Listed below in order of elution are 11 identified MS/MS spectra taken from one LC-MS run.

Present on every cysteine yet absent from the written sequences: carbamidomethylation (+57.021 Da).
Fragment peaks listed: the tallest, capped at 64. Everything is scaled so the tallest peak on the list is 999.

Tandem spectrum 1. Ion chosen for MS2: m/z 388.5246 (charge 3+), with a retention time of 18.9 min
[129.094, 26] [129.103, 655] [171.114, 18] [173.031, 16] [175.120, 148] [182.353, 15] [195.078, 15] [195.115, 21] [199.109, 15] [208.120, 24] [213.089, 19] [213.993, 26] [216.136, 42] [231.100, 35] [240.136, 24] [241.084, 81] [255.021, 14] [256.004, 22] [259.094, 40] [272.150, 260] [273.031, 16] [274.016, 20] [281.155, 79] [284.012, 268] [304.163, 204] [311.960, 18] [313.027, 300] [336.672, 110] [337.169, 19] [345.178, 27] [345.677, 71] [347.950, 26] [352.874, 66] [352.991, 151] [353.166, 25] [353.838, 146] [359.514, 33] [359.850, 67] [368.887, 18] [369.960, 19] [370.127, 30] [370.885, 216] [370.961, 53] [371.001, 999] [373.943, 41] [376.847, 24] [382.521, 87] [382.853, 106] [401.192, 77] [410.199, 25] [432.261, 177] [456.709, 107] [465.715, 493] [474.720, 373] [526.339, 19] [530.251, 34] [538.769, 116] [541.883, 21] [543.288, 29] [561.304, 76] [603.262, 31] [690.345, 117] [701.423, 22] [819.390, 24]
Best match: SKEEEEKER [confident]
Protein: Ribonucleoside-diphosphate reductase large subunit (RRM1, P23921) | Residues: 764-772 | Order taken from the database: none
Identified fragments:
| m/z | ion |
|---|---|
| 175.120 | y(1) |
| 199.109 | b(2)-NH3 |
| 208.120 | y(3)-NH3++ |
| 216.136 | b(2) |
| 231.100 | int. EE-CO |
| 241.084 | int. EE-H2O |
| 259.094 | int. EE |
| 272.150 | y(4)-H2O++ |
| 281.155 | y(4)++ |
| 304.163 | y(2) |
| 336.672 | y(5)-H2O++ |
| 345.178 | b(3) |
| 345.677 | y(5)++ |
| 359.514 | y(8)+++ |
| 382.521 | p-H2O+++ |
| 382.853 | p-NH3+++ |
| 401.192 | y(6)-H2O++ |
| 410.199 | y(6)++ |
| 432.261 | y(3) |
| 465.715 | y(7)-H2O++ |
| 474.720 | y(7)++ |
| 530.251 | y(8)-NH3++ |
| 538.769 | y(8)++ |
| 543.288 | y(4)-H2O |
| 561.304 | y(4) |
| 603.262 | b(5) |
| 690.345 | y(5) |
| 819.390 | y(6) |

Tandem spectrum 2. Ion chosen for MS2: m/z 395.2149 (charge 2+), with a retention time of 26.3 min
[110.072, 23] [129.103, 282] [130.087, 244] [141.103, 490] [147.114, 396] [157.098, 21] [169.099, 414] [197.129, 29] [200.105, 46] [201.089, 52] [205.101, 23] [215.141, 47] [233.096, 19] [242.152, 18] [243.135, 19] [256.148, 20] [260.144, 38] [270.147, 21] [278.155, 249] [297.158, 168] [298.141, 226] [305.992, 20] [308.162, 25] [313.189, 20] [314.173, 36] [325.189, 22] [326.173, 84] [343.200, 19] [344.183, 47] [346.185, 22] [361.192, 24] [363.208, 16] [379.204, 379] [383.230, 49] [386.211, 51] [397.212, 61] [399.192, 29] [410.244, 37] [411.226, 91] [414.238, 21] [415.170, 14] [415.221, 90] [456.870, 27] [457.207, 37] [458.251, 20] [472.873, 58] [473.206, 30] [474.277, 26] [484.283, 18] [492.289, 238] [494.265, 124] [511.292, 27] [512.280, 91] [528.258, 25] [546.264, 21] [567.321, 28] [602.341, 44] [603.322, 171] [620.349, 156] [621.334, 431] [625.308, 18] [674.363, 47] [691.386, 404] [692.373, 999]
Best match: PAQ(+0.98)ITMK [confident]
Protein: Ribonucleoside-diphosphate reductase large subunit (RRM1, P23921) | Residues: 36-42 | Order taken from the database: none
Identified fragments:
| m/z | ion |
|---|---|
| 129.103 | y(1)-H2O |
| 130.087 | y(1)-NH3 |
| 141.103 | a(2) |
| 147.114 | y(1) |
| 169.099 | b(2) |
| 197.129 | int. IT-H2O |
| 201.089 | int. AQ(+0.98) |
| 205.101 | int. TM-CO |
| 215.141 | int. IT |
| 233.096 | int. TM |
| 243.135 | int. Q(+0.98)I |
| 260.144 | y(2)-H2O |
| 270.147 | a(3) |
| 278.155 | y(2) |
| 298.141 | b(3) |
| 314.173 | int. AQ(+0.98)I |
| 326.173 | int. Q(+0.98)IT-H2O |
| 344.183 | int. Q(+0.98)IT |
| 346.185 | int. ITM |
| 361.192 | y(3)-H2O |
| 379.204 | y(3) |
| 383.230 | a(4) |
| 386.211 | p-H2O++ |
| 411.226 | b(4) |
| 415.221 | int. AQ(+0.98)IT |
| 474.277 | y(4)-H2O |
| 484.283 | a(5) |
| 492.289 | y(4) |
| 494.265 | b(5)-H2O |
| 512.280 | b(5) |
| 603.322 | y(5)-H2O |
| 621.334 | y(5) |
| 625.308 | b(6)-H2O |
| 674.363 | y(6)-H2O |
| 692.373 | y(6) |

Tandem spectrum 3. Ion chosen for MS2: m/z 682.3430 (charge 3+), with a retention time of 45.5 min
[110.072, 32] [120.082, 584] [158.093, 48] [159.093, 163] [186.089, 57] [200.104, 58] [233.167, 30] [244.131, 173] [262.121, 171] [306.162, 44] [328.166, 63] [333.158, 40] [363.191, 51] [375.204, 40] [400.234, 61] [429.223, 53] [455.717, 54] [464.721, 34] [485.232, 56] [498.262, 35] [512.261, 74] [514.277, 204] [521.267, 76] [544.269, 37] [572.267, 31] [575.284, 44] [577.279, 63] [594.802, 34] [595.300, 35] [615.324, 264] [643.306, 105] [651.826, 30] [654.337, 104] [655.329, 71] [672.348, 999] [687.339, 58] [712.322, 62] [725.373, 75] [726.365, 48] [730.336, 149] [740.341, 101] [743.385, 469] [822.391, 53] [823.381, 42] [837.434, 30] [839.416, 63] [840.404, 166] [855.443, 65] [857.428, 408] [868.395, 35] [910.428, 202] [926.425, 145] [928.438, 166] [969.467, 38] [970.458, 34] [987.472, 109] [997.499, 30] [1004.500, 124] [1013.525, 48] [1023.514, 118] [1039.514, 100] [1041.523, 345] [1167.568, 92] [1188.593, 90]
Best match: WFTHASPTLFNAGTNRPQ [confident]
Protein: Ribonucleoside-diphosphate reductase large subunit (RRM1, P23921) | Residues: 197-214 | Order taken from the database: W1-H4, P7-T8, P17-Q18
Identified fragments:
| m/z | ion |
|---|---|
| 110.072 | immonium H |
| 120.082 | immonium F |
| 158.093 | int. NA-CO |
| 159.093 | immonium W |
| 186.089 | int. NA |
| 244.131 | y(2) |
| 262.121 | int. FN |
| 306.162 | a(2) |
| 328.166 | y(6)-NH3++ |
| 333.158 | int. FNA |
| 363.191 | y(7)-H2O++ |
| 375.204 | int. LFN |
| 400.234 | y(3) |
| 429.223 | y(8)++ |
| 455.717 | b(8)-H2O++ |
| 464.721 | b(8)++ |
| 512.261 | b(9)-H2O++ |
| 514.277 | y(4) |
| 521.267 | b(9)++ |
| 544.269 | a(4) |
| 572.267 | b(4) |
| 594.802 | b(10)++ |
| 595.300 | b(10)++ 13C |
| 615.324 | y(5) |
| 643.306 | b(5) |
| 651.826 | b(11)++ |
| 654.337 | y(6)-H2O |
| 672.348 | y(6) |
| 687.339 | b(12)++ |
| 712.322 | b(6)-H2O |
| 725.373 | y(7)-H2O |
| 726.365 | y(7)-NH3 |
| 730.336 | b(6) |
| 743.385 | y(7) |
| 839.416 | y(8)-H2O |
| 840.404 | y(8)-NH3 |
| 857.428 | y(8) |
| 910.428 | b(8)-H2O |
| 928.438 | b(8) |
| 987.472 | y(9)-NH3 |
| 1004.500 | y(9) |
| 1013.525 | a(9) |
| 1023.514 | b(9)-H2O |
| 1041.523 | b(9) |
| 1188.593 | b(10) |

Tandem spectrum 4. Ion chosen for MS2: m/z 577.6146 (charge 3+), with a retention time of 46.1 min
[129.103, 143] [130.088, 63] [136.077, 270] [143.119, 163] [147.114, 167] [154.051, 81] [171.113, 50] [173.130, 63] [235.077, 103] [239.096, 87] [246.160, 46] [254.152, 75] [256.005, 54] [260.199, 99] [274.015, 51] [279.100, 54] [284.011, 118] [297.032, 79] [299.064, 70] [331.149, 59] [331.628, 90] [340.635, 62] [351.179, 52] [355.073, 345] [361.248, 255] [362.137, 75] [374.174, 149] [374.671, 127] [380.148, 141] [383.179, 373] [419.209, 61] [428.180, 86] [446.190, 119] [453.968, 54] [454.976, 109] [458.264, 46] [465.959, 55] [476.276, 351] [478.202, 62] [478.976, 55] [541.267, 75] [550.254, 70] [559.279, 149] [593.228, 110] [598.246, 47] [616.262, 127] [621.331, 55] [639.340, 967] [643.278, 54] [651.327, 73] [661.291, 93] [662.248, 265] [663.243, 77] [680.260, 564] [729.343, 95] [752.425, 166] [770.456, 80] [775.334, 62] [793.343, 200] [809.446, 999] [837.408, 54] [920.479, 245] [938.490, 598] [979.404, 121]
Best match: SM(+15.99)KDDSIEGIYDTLK [confident]
Protein: Ribonucleoside-diphosphate reductase large subunit (RRM1, P23921) | Residues: 222-236 | Order taken from the database: S1-M2, K3-D4
Identified fragments:
| m/z | ion |
|---|---|
| 129.103 | y(1)-H2O |
| 130.088 | y(1)-NH3 |
| 136.077 | immonium Y |
| 143.119 | int. GI-CO |
| 147.114 | y(1) |
| 171.113 | int. GI |
| 235.077 | b(2) |
| 260.199 | y(2) |
| 279.100 | int. YD |
| 331.628 | b(6)-H2O++ |
| 340.635 | b(6)++ |
| 361.248 | y(3) |
| 362.137 | int. YDT-H2O |
| 380.148 | int. YDT |
| 446.190 | int. KDDS |
| 458.264 | y(4)-H2O |
| 476.276 | y(4) |
| 478.202 | b(4) |
| 593.228 | b(5) |
| 616.262 | b(6)-CH4SO |
| 621.331 | y(5)-H2O |
| 639.340 | y(5) |
| 662.248 | b(6)-H2O |
| 680.260 | b(6) |
| 729.343 | b(7)-CH4SO |
| 752.425 | y(6) |
| 775.334 | b(7)-H2O |
| 793.343 | b(7) |
| 809.446 | y(7) |
| 920.479 | y(8)-H2O |
| 938.490 | y(8) |
| 979.404 | b(9) |

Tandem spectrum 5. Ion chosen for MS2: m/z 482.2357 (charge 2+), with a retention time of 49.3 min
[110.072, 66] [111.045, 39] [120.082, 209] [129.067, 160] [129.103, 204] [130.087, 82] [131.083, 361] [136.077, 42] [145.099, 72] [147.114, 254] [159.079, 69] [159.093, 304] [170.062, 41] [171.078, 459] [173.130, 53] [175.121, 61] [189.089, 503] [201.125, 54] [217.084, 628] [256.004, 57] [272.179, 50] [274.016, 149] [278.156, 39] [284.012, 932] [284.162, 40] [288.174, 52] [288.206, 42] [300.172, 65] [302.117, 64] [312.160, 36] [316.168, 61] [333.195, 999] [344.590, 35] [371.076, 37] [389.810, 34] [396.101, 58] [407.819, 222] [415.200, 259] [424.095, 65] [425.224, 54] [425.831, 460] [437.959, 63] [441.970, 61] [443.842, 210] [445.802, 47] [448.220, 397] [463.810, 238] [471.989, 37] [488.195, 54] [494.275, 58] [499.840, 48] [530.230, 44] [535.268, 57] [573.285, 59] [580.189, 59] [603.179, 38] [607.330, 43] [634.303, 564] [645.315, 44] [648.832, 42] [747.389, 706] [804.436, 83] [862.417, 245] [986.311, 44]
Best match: TDLWDWK [confident]
Protein: Ribonucleoside-diphosphate reductase large subunit (RRM1, P23921) | Residues: 576-582 | Order taken from the database: none
Identified fragments:
| m/z | ion |
|---|---|
| 129.103 | y(1)-H2O |
| 130.087 | y(1)-NH3 |
| 147.114 | y(1) |
| 159.093 | immonium W |
| 189.089 | a(2) |
| 217.084 | b(2) |
| 272.179 | int. LW-CO |
| 300.172 | int. LW |
| 302.117 | int. WD |
| 312.160 | b(3)-H2O |
| 316.168 | y(2)-NH3 |
| 333.195 | y(2) |
| 415.200 | int. DLW |
| 448.220 | y(3) |
| 488.195 | int. WDW |
| 530.230 | int. DLWD |
| 634.303 | y(4) |
| 747.389 | y(5) |
| 862.417 | y(6) |

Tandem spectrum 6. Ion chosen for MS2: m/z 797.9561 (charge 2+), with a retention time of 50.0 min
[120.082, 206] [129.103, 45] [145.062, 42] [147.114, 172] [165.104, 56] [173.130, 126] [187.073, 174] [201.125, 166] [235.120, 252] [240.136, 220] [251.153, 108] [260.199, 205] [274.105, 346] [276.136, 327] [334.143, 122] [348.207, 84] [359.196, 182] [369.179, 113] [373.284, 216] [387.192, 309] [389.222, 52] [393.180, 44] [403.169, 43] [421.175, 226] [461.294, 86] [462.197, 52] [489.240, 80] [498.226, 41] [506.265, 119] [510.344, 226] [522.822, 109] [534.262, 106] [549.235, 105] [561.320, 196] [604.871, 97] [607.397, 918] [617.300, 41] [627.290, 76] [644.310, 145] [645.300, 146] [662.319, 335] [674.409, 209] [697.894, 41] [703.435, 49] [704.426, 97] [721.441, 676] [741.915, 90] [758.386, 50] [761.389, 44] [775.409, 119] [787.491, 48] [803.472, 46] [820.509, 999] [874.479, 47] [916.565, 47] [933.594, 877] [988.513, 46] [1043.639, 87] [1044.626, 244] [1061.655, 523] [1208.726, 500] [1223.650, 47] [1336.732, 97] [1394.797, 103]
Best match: LSGEFQIVNPHLLK [confident]
Protein: Ribonucleoside-diphosphate reductase large subunit (RRM1, P23921) | Residues: 630-643 | Order taken from the database: L1-S2, G3-E4
Identified fragments:
| m/z | ion |
|---|---|
| 120.082 | immonium F |
| 129.103 | y(1)-H2O |
| 145.062 | int. SG |
| 147.114 | y(1) |
| 173.130 | a(2) |
| 187.073 | int. GE |
| 201.125 | b(2) |
| 235.120 | int. PH |
| 240.136 | b(3)-H2O |
| 251.153 | int. HL |
| 260.199 | y(2) |
| 274.105 | int. SGE |
| 276.136 | int. FQ |
| 334.143 | int. GEF |
| 348.207 | int. PHL |
| 359.196 | a(4) |
| 369.179 | b(4)-H2O |
| 373.284 | y(3) |
| 387.192 | b(4) |
| 389.222 | int. FQI |
| 421.175 | int. SGEF |
| 461.294 | int. PHLL |
| 506.265 | a(5) |
| 510.344 | y(4) |
| 522.822 | y(9)-NH3++ |
| 534.262 | b(5) |
| 604.871 | y(10)++ |
| 607.397 | y(5) |
| 644.310 | b(6)-H2O |
| 645.300 | b(6)-NH3 |
| 662.319 | b(6) |
| 697.894 | y(12)++ |
| 721.441 | y(6) |
| 758.386 | b(7)-NH3 |
| 775.409 | b(7) |
| 820.509 | y(7) |
| 874.479 | b(8) |
| 916.565 | y(8)-NH3 |
| 933.594 | y(8) |
| 988.513 | b(9) |
| 1044.626 | y(9)-NH3 |
| 1061.655 | y(9) |
| 1208.726 | y(10) |
| 1394.797 | y(12) |

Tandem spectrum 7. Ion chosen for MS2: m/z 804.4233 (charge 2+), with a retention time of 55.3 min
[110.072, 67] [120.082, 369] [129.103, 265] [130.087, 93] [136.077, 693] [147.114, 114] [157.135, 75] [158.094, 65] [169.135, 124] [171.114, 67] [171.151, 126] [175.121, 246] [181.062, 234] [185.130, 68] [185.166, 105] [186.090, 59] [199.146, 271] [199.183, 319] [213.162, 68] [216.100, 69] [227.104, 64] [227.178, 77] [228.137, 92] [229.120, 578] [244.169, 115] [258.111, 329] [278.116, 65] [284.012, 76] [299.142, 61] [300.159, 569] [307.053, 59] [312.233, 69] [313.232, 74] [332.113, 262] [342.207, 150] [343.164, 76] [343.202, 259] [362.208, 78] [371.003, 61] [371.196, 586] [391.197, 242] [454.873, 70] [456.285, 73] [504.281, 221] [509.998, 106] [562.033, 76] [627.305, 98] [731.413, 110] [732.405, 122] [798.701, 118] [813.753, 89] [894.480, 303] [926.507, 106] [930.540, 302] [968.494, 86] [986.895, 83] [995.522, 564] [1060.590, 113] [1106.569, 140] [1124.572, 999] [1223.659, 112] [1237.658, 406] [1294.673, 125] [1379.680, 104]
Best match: IDAAIETYNLLSER [confident]
Protein: Ribonucleoside-diphosphate reductase large subunit (RRM1, P23921) | Residues: 183-196 | Order taken from the database: I1-D2, N9-L10, S12-E13
Identified fragments:
| m/z | ion |
|---|---|
| 136.077 | immonium Y |
| 157.135 | int. AI-CO |
| 158.094 | y(1)-NH3 |
| 175.121 | y(1) |
| 185.130 | int. AI |
| 199.183 | int. LL-CO |
| 227.178 | int. LL |
| 228.137 | int. NL |
| 229.120 | b(2) |
| 258.111 | int. DAA |
| 278.116 | int. YN |
| 300.159 | b(3) |
| 343.202 | a(4) |
| 371.196 | b(4) |
| 391.197 | y(3) |
| 504.281 | y(4) |
| 731.413 | y(6) |
| 894.480 | y(7) |
| 995.522 | y(8) |
| 1106.569 | y(9)-H2O |
| 1124.572 | y(9) |
| 1237.658 | y(10) |

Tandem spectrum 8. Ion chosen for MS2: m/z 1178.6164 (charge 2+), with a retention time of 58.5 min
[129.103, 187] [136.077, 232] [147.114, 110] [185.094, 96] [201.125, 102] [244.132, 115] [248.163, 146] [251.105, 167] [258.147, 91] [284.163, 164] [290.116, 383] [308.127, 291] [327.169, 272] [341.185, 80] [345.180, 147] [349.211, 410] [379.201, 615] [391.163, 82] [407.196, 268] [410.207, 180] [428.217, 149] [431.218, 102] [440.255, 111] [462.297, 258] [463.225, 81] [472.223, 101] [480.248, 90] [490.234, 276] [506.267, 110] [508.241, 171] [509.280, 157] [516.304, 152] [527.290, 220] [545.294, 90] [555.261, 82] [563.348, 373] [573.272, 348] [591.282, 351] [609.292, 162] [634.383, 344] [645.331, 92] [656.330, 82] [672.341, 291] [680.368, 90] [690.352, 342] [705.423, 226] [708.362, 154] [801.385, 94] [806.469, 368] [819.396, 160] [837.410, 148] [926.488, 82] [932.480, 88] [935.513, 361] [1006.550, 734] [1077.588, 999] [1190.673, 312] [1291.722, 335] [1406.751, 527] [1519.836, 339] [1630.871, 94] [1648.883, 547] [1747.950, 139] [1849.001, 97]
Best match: YSGVTTVELDTLAAETAATLTTK [confident]
Protein: Ribonucleoside-diphosphate reductase large subunit (RRM1, P23921) | Residues: 48-70 | Order taken from the database: Y1-S2
Identified fragments:
| m/z | ion |
|---|---|
| 129.103 | y(1)-H2O |
| 136.077 | immonium Y |
| 147.114 | y(1) |
| 201.125 | int. VT |
| 244.132 | int. SGV |
| 248.163 | y(2) |
| 251.105 | b(2) |
| 258.147 | int. GVT |
| 290.116 | b(3)-H2O |
| 308.127 | b(3) |
| 345.180 | int. SGVT |
| 349.211 | y(3) |
| 379.201 | a(4) |
| 407.196 | b(4) |
| 431.218 | int. TTVE |
| 462.297 | y(4) |
| 480.248 | a(5) |
| 490.234 | b(5)-H2O |
| 508.241 | b(5) |
| 563.348 | y(5) |
| 591.282 | b(6)-H2O |
| 609.292 | b(6) |
| 634.383 | y(6) |
| 680.368 | a(7) |
| 690.352 | b(7)-H2O |
| 705.423 | y(7) |
| 708.362 | b(7) |
| 806.469 | y(8) |
| 819.396 | b(8)-H2O |
| 837.410 | b(8) |
| 932.480 | b(9)-H2O |
| 935.513 | y(9) |
| 1006.550 | y(10) |
| 1077.588 | y(11) |
| 1190.673 | y(12) |
| 1291.722 | y(13) |
| 1406.751 | y(14) |
| 1519.836 | y(15) |
| 1630.871 | y(16)-H2O |
| 1648.883 | y(16) |
| 1747.950 | y(17) |
| 1849.001 | y(18) |

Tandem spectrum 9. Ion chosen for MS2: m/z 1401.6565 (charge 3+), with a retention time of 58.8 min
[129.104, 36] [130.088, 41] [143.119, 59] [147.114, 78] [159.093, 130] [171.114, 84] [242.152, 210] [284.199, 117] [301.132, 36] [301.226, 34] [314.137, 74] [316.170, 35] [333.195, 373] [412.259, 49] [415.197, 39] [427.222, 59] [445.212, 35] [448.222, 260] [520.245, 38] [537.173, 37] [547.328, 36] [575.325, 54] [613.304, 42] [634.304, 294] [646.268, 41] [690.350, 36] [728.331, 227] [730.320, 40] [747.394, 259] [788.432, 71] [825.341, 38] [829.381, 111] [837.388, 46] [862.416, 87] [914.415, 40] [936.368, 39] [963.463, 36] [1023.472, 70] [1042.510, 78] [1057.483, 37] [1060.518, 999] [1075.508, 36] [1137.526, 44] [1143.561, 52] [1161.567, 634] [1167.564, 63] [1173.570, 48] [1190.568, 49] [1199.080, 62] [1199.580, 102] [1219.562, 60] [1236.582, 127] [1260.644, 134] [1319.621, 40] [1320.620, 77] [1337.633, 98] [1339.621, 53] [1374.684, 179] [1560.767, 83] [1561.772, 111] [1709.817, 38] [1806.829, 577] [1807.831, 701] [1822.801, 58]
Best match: (+42.01)-KEQGPYETYEGSPVSKGILQYDMWNVTPTDLWDWK [fairly confident]
Protein: Ribonucleoside-diphosphate reductase large subunit (RRM1, P23921) | Residues: 548-582 | Order taken from the database: E2-Y21, D22-M23
Identified fragments:
| m/z | ion |
|---|---|
| 129.104 | y(1)-H2O |
| 130.088 | y(1)-NH3 |
| 143.119 | a(1) |
| 147.114 | y(1) |
| 159.093 | immonium W |
| 171.114 | b(1) |
| 242.152 | int. LQ |
| 284.199 | int. GIL |
| 301.132 | int. WN |
| 314.137 | int. PTD |
| 316.170 | y(2)-NH3 |
| 333.195 | y(2) |
| 412.259 | int. PVSK |
| 427.222 | int. PTDL |
| 448.222 | y(3) |
| 520.245 | int. LQYD |
| 613.304 | int. PTDLW |
| 634.304 | y(4) |
| 728.331 | b(6)-NH3 |
| 747.394 | y(5) |
| 862.416 | y(6) |
| 963.463 | y(7) |
| 1042.510 | y(8)-H2O |
| 1060.518 | y(8) |
| 1143.561 | y(9)-H2O |
| 1161.567 | y(9) |
| 1260.644 | y(10) |
| 1374.684 | y(11) |
| 1560.767 | y(12) |
| 1561.772 | y(12) 13C |
| 1806.829 | y(14) |
| 1807.831 | y(14) 13C |

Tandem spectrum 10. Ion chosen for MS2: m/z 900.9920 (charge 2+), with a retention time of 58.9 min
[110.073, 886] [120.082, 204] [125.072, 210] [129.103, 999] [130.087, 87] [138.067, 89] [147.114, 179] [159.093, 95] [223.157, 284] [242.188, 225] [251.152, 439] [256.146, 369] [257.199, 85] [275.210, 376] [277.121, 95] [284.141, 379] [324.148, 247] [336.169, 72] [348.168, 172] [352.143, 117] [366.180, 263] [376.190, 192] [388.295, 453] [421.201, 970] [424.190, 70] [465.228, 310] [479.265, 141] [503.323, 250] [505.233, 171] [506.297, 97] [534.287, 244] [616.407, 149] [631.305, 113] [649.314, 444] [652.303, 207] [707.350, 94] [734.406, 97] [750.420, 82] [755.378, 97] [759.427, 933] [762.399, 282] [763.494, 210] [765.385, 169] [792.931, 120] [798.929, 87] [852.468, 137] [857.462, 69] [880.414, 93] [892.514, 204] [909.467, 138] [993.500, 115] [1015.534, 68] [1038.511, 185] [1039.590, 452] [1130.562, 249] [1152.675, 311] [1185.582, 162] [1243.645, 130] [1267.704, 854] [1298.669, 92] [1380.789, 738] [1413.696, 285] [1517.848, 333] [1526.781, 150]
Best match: PWHLDIFEFLDLKK [confident]
Protein: Ribonucleoside-diphosphate reductase large subunit (RRM1, P23921) | Residues: 303-316 | Order taken from the database: none
Identified fragments:
| m/z | ion |
|---|---|
| 110.073 | immonium H |
| 120.082 | immonium F |
| 129.103 | y(1)-H2O |
| 130.087 | y(1)-NH3 |
| 147.114 | y(1) |
| 159.093 | immonium W |
| 223.157 | int. HL-CO |
| 242.188 | int. LK |
| 251.152 | int. HL |
| 256.146 | a(2) |
| 257.199 | y(2)-H2O |
| 275.210 | y(2) |
| 277.121 | int. FE |
| 284.141 | b(2) |
| 324.148 | int. WH |
| 366.180 | int. HLD |
| 376.190 | int. DIF |
| 388.295 | y(3) |
| 421.201 | b(3) |
| 424.190 | int. FEF |
| 479.265 | int. HLDI |
| 503.323 | y(4) |
| 505.233 | int. DIFE |
| 534.287 | b(4) |
| 616.407 | y(5) |
| 631.305 | b(5)-H2O |
| 649.314 | b(5) |
| 707.350 | b(11)++ |
| 734.406 | a(6) |
| 750.420 | y(12)-H2O++ |
| 759.427 | y(12)++ |
| 762.399 | b(6) |
| 852.468 | y(13)++ |
| 892.514 | y(7) |
| 909.467 | b(7) |
| 1038.511 | b(8) |
| 1039.590 | y(8) |
| 1152.675 | y(9) |
| 1185.582 | b(9) |
| 1267.704 | y(10) |
| 1298.669 | b(10) |
| 1380.789 | y(11) |
| 1413.696 | b(11) |
| 1517.848 | y(12) |
| 1526.781 | b(12) |

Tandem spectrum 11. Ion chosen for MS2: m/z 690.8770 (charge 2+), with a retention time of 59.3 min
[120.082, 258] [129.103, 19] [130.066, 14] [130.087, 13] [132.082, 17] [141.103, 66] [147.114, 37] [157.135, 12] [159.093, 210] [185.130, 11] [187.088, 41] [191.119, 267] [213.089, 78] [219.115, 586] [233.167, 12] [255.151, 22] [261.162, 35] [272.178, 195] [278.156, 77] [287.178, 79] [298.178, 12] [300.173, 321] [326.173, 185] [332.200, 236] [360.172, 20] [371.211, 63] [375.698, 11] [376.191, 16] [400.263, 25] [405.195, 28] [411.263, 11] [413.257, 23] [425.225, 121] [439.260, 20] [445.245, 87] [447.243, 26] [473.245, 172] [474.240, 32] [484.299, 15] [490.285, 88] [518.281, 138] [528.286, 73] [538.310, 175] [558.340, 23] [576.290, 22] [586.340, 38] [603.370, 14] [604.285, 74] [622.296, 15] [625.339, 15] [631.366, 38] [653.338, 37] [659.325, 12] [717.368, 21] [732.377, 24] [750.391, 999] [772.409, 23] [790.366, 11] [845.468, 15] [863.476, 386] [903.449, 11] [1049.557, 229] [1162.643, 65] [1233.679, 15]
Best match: FALWIPDLFMK [confident]
Protein: Ribonucleoside-diphosphate reductase large subunit (RRM1, P23921) | Residues: 330-340 | Order taken from the database: none
Identified fragments:
| m/z | ion |
|---|---|
| 120.082 | immonium F |
| 129.103 | y(1)-H2O |
| 130.087 | y(1)-NH3 |
| 147.114 | y(1) |
| 157.135 | int. AL-CO |
| 159.093 | immonium W |
| 185.130 | int. AL |
| 191.119 | a(2) |
| 213.089 | int. PD |
| 219.115 | b(2) |
| 233.167 | int. LF-CO |
| 261.162 | int. LF |
| 272.178 | int. LW-CO |
| 278.156 | y(2) |
| 300.173 | int. LW |
| 326.173 | int. IPD |
| 332.200 | b(3) |
| 371.211 | int. ALW |
| 375.698 | y(6)++ |
| 376.191 | int. DLF |
| 413.257 | int. LWI |
| 425.225 | y(3) |
| 439.260 | int. IPDL |
| 473.245 | int. PDLF |
| 484.299 | int. ALWI |
| 490.285 | a(4) |
| 518.281 | b(4) |
| 538.310 | y(4) |
| 603.370 | a(5) |
| 604.285 | int. PDLFM |
| 631.366 | b(5) |
| 653.338 | y(5) |
| 732.377 | y(6)-H2O |
| 750.391 | y(6) |
| 845.468 | y(7)-H2O |
| 863.476 | y(7) |
| 1049.557 | y(8) |
| 1162.643 | y(9) |
| 1233.679 | y(10) |

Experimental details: organism=Homo sapiens. Tandem mass spectra were obtained by HCD.